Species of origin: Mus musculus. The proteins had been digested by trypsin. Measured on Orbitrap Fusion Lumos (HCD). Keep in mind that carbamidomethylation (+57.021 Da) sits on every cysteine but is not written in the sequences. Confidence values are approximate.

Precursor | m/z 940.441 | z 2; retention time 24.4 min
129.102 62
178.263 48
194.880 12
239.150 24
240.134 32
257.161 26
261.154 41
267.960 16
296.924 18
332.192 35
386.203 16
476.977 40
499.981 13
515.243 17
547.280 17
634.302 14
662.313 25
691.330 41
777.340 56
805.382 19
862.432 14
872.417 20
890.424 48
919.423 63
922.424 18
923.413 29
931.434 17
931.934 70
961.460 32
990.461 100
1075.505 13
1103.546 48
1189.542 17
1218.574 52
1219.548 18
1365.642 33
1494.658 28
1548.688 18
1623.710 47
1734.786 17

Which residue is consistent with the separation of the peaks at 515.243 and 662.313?
The spacing of 147.070 matches phenylalanine (F), whose residue mass is 147.068.

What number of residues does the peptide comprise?
Peptide length = 17 residues.

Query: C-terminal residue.
Lysine, written K.

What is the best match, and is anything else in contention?
KQEEFDIANNGSSQANK
Assignment confidence: 99%
Alternative assignments: nothing close

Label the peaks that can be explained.
* 129.102 = y(1)-H2O
* 239.150 = b(2)-H2O
* 240.134 = b(2)-NH3
* 257.161 = b(2)
* 261.154 = y(2)
* 332.192 = y(3)
* 386.203 = b(3)
* 515.243 = b(4)
* 547.280 = y(5)
* 662.313 = b(5)
* 691.330 = y(7)
* 777.340 = b(6)
* 805.382 = y(8)
* 862.432 = a(7)
* 872.417 = b(7)-H2O
* 890.424 = b(7)
* 919.423 = y(9)
* 931.434 = precursor-H2O++
* 931.934 = precursor-NH3++
* 961.460 = b(8)
* 990.461 = y(10)
* 1075.505 = b(9)
* 1103.546 = y(11)
* 1189.542 = b(10)
* 1218.574 = y(12)
* 1365.642 = y(13)
* 1494.658 = y(14)
* 1548.688 = b(14)
* 1623.710 = y(15)